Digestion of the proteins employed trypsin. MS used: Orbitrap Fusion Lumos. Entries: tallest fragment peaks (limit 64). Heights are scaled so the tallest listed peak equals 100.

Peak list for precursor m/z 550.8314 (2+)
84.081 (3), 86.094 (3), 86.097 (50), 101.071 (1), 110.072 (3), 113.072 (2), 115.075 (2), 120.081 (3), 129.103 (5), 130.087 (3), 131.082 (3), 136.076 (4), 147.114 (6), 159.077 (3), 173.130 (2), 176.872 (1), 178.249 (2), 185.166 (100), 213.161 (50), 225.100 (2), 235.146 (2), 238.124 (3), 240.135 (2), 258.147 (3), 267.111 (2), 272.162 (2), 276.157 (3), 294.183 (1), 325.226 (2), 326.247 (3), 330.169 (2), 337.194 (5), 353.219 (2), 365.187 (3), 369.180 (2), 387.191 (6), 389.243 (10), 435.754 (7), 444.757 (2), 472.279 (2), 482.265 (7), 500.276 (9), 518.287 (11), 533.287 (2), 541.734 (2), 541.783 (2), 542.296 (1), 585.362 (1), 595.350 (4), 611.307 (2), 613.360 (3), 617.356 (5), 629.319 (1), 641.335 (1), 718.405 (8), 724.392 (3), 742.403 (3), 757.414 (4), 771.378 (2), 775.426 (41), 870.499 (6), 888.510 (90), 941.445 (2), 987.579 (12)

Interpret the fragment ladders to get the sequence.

The neutral mass is 1099.648 Da for the 2+ precursor at m/z 550.8314.

The y ladder begins at 19.018 (water plus a proton) and is read from the C-terminus:
y1 147.114: +128.096 = K
y2 276.157: +129.043 = E
y3 389.243: +113.086 = L/I
y4 518.287: +129.044 = E
y5 617.356: +99.069 = V
y6 718.405: +101.049 = T
y7 775.426: +57.021 = G
y8 888.510: +113.084 = L/I
y9 987.579: +99.069 = V
Spacing between the final y ion and MH+: 113.08 = L/I

The b ions, taken from the N-terminus, build up from a proton (1.007):
b2 213.161: +212.154 = a gap that could be L/I + V
b3 326.247: +113.086 = L/I

Assigned peptide IVLGTVEIEK, theoretical mass 1099.649 Da. These steps cannot tell L from I.

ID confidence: confident
Peak labels:
147.114: y1+
276.157: y2+
389.243: y3+
518.287: y4+
617.356: y5+
718.405: y6+
775.426: y7+
888.510: y8+
444.757: y8++
987.579: y9+
213.161: b2+
326.247: b3+
129.103: y1-H2O+
130.087: y1-NH3+
258.147: y2-H2O+
500.276: y4-H2O+
757.414: y7-H2O+
870.499: y8-H2O+
435.754: y8-H2O++
185.166: a2+
131.082: internal-GT-CO
159.077: internal-GT
272.162: internal-LGT
330.169: internal-TVE
387.191: internal-GTVE
84.081: imm(K-NH3)
86.097: imm(L/I)